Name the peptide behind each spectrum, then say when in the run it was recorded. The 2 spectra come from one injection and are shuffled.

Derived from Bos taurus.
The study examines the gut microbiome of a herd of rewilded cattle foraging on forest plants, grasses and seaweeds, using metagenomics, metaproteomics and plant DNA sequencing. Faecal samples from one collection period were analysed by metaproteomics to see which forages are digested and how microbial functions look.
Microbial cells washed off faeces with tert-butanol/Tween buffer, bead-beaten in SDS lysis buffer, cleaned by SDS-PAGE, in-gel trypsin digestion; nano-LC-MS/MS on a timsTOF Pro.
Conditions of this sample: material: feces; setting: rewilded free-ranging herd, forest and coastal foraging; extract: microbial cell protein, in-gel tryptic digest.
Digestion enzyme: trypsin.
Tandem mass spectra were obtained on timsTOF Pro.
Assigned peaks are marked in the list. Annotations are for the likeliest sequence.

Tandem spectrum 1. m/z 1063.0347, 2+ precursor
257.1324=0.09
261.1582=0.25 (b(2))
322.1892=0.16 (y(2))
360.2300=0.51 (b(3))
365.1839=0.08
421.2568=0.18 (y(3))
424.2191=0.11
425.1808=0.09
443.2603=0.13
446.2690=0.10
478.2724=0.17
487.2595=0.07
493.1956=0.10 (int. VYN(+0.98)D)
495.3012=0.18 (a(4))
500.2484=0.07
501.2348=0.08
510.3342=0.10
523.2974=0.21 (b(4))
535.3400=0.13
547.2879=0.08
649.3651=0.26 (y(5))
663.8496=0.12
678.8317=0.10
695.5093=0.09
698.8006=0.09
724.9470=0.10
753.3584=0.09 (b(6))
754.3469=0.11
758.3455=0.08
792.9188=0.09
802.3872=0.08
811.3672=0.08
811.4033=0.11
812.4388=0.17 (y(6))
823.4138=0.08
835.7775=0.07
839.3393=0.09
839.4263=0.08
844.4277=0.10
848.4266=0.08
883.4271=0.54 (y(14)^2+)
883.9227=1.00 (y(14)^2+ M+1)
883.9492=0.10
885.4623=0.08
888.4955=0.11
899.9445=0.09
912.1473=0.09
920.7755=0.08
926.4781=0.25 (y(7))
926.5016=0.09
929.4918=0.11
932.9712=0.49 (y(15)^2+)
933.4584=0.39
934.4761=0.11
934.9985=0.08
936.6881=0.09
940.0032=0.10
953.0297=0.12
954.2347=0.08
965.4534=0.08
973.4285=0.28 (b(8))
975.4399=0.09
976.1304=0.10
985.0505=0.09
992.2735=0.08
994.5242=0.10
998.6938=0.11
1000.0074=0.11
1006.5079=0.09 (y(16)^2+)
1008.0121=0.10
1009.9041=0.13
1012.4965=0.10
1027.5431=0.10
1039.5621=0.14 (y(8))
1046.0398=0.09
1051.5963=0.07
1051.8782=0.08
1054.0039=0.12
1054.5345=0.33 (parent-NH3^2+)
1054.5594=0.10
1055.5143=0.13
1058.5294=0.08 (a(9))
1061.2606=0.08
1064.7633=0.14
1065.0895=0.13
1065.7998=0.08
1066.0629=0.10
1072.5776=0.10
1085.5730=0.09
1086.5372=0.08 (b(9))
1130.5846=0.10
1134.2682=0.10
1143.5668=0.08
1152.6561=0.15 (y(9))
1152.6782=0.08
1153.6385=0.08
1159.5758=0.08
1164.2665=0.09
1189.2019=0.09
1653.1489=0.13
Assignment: LFVYN(+0.98)DGYLLNYDLVFR, 95%
Retention time: 79.7 min

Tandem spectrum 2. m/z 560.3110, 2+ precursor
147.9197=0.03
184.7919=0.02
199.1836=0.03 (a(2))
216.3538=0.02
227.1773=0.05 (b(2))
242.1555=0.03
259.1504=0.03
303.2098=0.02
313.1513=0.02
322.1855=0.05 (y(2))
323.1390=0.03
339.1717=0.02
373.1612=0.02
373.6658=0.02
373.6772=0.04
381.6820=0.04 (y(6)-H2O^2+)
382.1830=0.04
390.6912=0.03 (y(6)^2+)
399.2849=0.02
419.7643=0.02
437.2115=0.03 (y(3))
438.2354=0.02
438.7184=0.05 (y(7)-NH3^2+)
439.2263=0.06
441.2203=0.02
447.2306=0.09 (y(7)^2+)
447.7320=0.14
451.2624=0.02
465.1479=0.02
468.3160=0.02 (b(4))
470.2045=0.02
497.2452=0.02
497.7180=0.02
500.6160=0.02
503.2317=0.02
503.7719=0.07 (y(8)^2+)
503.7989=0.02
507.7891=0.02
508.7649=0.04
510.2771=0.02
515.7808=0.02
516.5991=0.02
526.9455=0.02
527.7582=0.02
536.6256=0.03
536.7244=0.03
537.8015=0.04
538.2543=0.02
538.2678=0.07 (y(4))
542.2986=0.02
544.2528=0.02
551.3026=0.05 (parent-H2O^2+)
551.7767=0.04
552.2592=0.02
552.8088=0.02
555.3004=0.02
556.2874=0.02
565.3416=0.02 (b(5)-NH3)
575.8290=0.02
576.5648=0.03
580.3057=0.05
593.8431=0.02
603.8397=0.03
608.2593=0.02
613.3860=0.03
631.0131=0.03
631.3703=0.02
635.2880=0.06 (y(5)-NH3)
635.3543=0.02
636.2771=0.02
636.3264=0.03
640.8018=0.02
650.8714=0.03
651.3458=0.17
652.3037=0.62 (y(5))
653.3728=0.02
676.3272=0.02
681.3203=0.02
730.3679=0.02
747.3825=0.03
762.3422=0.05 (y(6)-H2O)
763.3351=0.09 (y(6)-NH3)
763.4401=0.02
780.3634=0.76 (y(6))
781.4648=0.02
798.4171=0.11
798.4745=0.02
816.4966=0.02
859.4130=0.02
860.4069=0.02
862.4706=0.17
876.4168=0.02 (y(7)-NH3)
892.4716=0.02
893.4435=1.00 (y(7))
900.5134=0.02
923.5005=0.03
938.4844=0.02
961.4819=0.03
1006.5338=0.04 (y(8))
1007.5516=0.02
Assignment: LLLQNTDRF, 99%
Retention time: 41.6 min